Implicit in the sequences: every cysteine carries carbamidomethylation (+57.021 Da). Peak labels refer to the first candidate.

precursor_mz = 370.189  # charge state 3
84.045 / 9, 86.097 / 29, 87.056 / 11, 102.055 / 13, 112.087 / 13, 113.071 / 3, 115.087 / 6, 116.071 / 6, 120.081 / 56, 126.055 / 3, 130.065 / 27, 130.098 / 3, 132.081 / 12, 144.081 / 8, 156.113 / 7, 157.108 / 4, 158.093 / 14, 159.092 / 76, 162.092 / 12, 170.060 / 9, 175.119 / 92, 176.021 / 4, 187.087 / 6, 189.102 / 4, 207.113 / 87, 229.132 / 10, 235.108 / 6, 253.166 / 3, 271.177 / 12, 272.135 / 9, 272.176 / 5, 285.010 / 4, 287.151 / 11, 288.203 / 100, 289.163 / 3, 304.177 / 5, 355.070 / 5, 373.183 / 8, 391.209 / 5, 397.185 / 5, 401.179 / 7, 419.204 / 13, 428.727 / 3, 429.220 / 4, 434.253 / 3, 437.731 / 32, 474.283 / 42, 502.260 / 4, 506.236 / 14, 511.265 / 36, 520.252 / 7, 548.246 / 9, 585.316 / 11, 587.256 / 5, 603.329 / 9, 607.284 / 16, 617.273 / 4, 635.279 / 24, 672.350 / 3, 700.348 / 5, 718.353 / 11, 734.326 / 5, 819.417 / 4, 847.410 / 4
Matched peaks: 175.119 y1 +R; 288.203 y2 +L; 474.283 y3 +W; 603.329 y4 +E; 718.353 y5 +D; 437.731 y6^2 +R; 511.265 y7^2 +F; 235.108 b2 +SF; 391.209 b3 +R; 506.236 b4 +D; 635.279 b5 +E; 157.108 y1-H2O; 158.093 y1-NH3; 271.177 y2-NH3; 229.132 y3-NH3^2; 585.316 y4-H2O; 700.348 y5-H2O; 428.727 y6-H2O^2; 429.220 y6-NH3^2; 502.260 y7-H2O^2; 617.273 b5-H2O; 207.113 a2; 607.284 a5; 272.135 internal RD; 304.177 internal FR; 401.179 internal RDE; 419.204 internal FRD; 548.246 internal FRDE; 587.256 internal RDEW; 84.045 imm E-H2O; 86.097 imm L/I; 102.055 imm E; 112.087 imm R-NH3; 120.081 imm F; 159.092 imm W
Candidate: SFRDEWLR (prob. 0.99)
Intensity explained: 80%; From protein: Uncharacterized protein (LtaPh_0704600, A0A640K9I7); Position in protein: 35-42; Protein's organism: Leishmania tarentolae

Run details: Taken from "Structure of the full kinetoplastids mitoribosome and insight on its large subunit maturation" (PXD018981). The study covers Leishmania tarentolae and Trypanosoma cruzi cruzi. The digestion used trypsin. Instrument and fragmentation method: Q Exactive, HCD.